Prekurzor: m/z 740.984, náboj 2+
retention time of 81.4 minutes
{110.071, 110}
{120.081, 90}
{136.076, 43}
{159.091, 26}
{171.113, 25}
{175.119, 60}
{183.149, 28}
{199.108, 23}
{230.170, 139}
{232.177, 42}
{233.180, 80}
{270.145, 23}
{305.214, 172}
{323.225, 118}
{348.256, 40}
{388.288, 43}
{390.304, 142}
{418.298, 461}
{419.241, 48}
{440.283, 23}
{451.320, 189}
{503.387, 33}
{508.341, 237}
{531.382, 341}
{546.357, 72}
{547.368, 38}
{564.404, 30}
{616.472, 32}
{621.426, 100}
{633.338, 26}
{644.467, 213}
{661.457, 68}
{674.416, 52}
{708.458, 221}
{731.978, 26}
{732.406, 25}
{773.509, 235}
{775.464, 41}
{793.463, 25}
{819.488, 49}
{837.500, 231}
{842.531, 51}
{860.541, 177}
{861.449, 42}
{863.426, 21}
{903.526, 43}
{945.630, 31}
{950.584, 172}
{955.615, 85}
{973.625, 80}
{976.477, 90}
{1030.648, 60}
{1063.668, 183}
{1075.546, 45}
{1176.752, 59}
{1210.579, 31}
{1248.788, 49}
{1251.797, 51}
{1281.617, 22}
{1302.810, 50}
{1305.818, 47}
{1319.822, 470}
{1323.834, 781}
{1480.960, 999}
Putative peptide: [TMTpro]-LLIESLGK[TMTpro] (confidence 0.99)
Mods: a TMTpro tag on the N-terminus and a TMTpro tag on K8; Elemental formula: C56[13C]14H123N11[15N]4O18; Calculated mass: 1479.9522 Da; Bonds covered: 7 of 7; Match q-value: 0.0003; From protein: TBC1 domain family, member 15 (Tbc1d15, F7EZ89); Taxon: Rattus norvegicus; Observed mass: 1479.953 Da; Order not fixed by the main ion series: none
Ions assigned:
171.113: internal-LG
305.214: tag ion
390.304: a1
418.298: b1
451.320: y1
503.387: a2
508.341: y2
531.382: b2
616.472: a3
621.426: y3
644.467: b3
708.458: y4
731.978: precursor-H2O++
773.509: b4
819.488: y5-H2O
837.500: y5
842.531: b5-H2O
860.541: b5
945.630: a6
950.584: y6
955.615: b6-H2O
973.625: b6
1030.648: b7
1063.668: y7
1480.960: precursor
Probably mixed in: [TMTpro]-LQQTQNQVDEVVDIMR (3+, m/z 740.73): y1 175.119, y3 419.241, b2 546.357, y5 633.338, b3 674.416, y6 732.406, b4 775.464, y7 861.449, b5 903.526, y8 976.477, y9 1075.546

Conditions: The sample was sourced from Rattus norvegicus. Sample details: material: hippocampus; time: aged (70 weeks old at start); tmt mix: ethanol gavage and water gavage rats; fraction: 18. The enzyme used for digestion was trypsin. These spectra were measured on Q Exactive HF.